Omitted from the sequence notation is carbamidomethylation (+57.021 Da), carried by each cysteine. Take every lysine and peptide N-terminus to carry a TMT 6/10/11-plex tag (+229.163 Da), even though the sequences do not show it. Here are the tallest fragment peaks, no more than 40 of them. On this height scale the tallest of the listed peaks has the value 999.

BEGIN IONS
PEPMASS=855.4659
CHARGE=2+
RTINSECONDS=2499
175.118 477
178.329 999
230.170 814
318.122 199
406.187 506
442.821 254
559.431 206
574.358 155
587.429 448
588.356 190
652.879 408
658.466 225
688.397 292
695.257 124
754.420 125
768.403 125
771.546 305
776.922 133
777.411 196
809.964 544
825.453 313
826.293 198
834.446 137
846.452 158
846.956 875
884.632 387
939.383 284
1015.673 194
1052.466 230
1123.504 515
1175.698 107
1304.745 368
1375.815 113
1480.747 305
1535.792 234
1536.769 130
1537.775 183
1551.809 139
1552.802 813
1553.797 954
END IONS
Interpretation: KALLMCEACR
Est. probability: 0.99
Mods: only the fixed ones
Elemental formula: C66[13C]8H130N18[15N]2O19S3
Monoisotopic mass: 1708.9192 Da
Matched intensity: 57%
Backbone bonds with an ion: 9 of 9
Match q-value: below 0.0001
Source protein: Replication factor C subunit 3 (RFC3, P40938)
Location: 225-234
Species: Homo sapiens
Neutral mass: 1708.917 Da
Stretches of unproven order: none
Fragment annotation:
175.118,y1
230.170,tag ion
318.122,y2-NH3
406.187,y3
559.431,a1
587.429,b1
588.356,b6++
652.879,b7++
658.466,b2
688.397,b8++
695.257,y5
768.403,b9++
771.546,b3
826.293,y6
846.452,prec-H2O++
846.956,prec-NH3++
884.632,b4
939.383,y7
1015.673,b5
1052.466,y8
1123.504,y9
1175.698,b6
1304.745,b7

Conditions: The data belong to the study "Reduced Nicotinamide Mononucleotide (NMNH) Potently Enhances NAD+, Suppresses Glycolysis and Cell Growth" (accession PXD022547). The sample derives from Homo sapiens. The sample: material: cultured cells. Digestion enzyme: trypsin. Tandem mass spectra were obtained on Orbitrap Fusion Lumos by means of HCD fragmentation.